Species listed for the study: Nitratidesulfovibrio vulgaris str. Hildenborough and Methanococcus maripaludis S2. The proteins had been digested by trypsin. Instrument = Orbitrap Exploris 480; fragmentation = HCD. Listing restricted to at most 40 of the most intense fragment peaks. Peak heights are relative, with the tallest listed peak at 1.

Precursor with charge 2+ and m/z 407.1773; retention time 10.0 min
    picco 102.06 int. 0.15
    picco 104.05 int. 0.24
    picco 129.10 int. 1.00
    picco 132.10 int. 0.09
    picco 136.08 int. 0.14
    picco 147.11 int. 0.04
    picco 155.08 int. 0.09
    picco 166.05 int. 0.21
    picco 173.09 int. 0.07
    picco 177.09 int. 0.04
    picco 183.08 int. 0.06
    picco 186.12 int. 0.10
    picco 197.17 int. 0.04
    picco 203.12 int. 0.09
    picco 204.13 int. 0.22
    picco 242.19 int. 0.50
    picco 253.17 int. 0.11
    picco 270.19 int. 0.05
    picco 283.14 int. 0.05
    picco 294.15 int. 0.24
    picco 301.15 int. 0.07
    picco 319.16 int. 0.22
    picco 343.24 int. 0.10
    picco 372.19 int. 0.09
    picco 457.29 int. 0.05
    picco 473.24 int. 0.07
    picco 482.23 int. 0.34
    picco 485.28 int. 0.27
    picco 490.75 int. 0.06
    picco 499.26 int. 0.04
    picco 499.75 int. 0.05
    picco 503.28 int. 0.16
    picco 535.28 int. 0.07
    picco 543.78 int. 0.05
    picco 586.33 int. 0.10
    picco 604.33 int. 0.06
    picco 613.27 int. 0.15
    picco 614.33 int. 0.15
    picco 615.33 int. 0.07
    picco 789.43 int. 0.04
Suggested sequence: EAMYDGK
Estimated probability: 0.99
Mods: none; Formula: C34H52N8O13S; Calculated mass: 812.3375 Da; Mass error: +3.2 ppm; Matched intensity: 49%; Backbone bonds with an ion: 5 of 6; Organism: Methanococcus maripaludis
Ions assigned:
102.06 → a1+
104.05 → immonium M
129.10 → y1-H2O+
136.08 → immonium Y
147.11 → y1+
173.09 → a2+
183.08 → b2-H2O+
186.12 → y2-H2O+
204.13 → y2+
301.15 → y3-H2O+
319.16 → y3+
482.23 → y4+
613.27 → y5+